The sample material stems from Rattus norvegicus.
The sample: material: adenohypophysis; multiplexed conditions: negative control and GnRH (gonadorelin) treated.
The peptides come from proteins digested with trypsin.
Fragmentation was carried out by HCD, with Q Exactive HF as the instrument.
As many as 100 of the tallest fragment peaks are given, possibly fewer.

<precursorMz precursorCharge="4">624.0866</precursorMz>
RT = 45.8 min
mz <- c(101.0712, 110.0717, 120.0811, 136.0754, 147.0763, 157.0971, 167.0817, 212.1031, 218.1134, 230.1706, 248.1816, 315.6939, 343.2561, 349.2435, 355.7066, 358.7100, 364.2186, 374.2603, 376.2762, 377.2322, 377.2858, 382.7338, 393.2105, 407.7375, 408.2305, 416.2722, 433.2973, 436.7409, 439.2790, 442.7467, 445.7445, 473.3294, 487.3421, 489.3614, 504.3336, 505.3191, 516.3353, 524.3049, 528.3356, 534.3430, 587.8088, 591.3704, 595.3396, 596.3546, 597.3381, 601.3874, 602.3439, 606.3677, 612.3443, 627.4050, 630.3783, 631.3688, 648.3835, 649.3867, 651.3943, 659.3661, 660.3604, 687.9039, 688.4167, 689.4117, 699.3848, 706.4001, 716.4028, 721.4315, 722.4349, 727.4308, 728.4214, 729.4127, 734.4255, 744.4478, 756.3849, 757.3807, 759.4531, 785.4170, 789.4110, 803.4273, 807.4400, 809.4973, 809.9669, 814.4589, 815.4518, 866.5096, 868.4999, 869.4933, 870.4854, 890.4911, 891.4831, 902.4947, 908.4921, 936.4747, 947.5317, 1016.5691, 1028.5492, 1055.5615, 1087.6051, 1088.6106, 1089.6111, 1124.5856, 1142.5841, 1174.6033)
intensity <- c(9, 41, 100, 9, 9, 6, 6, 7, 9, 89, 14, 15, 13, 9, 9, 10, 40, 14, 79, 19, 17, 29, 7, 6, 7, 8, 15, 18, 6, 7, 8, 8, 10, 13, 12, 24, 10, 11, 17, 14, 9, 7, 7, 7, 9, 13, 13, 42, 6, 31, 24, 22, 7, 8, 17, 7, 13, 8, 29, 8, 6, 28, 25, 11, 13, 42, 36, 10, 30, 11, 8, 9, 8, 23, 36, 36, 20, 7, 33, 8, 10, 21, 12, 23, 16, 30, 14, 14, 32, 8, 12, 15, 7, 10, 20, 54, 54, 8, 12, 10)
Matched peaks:
101.0712,imm(Q)
230.1706,tag ion
358.7100,y4-H2O^2
376.2762,y1
416.2722,b2
505.3191,y2
602.3439,b3
606.3677,y3
659.3661,b4
660.3604,y11^2
716.4028,b5
734.4255,y4
785.4170,b6-H2O
803.4273,b6
902.4947,b7
947.5317,y7
1028.5492,b9-H2O
1174.6033,b11
Rank 1: [TMT6plex]-SVWGGSVGSAGLAGMGGVQTEK[TMT6plex]
Estimated probability: 99%
Modified residues: a TMT 6/10/11-plex tag on the N-terminus and a TMT 6/10/11-plex tag on K22
Formula: C102[13C]8H179N27[15N]2O34S
Calculated monoisotopic mass: 2492.3099 Da
Mass error: +3.0 ppm
Share of listed intensity explained: 25%
Bonds covered: 12 of 21
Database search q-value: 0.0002
Protein match: Keratin, type I cytoskeletal 18 (Krt18, Q5BJY9)
Neutral mass: 2492.317 Da
Stretches of unproven order: S1-V2, G8-G11, L12-M15, G16-V18